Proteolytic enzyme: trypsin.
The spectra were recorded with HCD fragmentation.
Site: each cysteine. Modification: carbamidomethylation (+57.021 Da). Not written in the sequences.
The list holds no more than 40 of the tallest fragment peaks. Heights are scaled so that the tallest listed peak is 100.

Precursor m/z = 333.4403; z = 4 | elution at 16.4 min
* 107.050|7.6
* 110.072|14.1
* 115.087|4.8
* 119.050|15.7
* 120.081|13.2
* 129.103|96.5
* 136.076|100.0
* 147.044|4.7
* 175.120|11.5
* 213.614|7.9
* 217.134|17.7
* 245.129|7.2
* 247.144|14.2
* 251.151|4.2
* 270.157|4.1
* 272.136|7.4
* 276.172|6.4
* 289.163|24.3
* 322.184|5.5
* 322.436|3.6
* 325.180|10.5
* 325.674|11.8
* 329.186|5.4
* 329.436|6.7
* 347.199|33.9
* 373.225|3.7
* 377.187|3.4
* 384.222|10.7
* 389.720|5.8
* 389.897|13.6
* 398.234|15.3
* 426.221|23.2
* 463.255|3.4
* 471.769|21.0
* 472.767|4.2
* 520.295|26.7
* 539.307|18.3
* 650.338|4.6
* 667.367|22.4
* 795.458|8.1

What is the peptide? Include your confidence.
YKPFKQLHNR
ID confidence: high
Could also be: none

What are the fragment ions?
{"imm H": 110.072, "imm F": 120.081, "imm Y": 136.076, "y1": 175.120, "y3^2+": 213.614, "int PF-CO": 217.134, "int PF": 245.129, "int LH": 251.151, "y4^2+": 270.157, "y2-NH3": 272.136, "int FK": 276.172, "y2": 289.163, "y5-NH3^2+": 325.674, "precursor-NH3^4+": 329.186, "precursor-NH3^4+ iso1": 329.436, "y8^3+": 347.199, "int KPF": 373.225, "y6-NH3^2+": 389.720, "y9^3+": 389.897, "y6^2+": 398.234, "y3": 426.221, "y7-NH3^2+": 463.255, "y7^2+": 471.769, "y8^2+": 520.295, "y4": 539.307, "y5-NH3": 650.338, "y5": 667.367, "y6": 795.458}

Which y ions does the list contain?
y1, y2, y3, y4, y5, y6, y7, y8 and y9.

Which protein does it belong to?
Poly [ADP-ribose] polymerase 1 (PARP1, P09874), residues 848 to 857.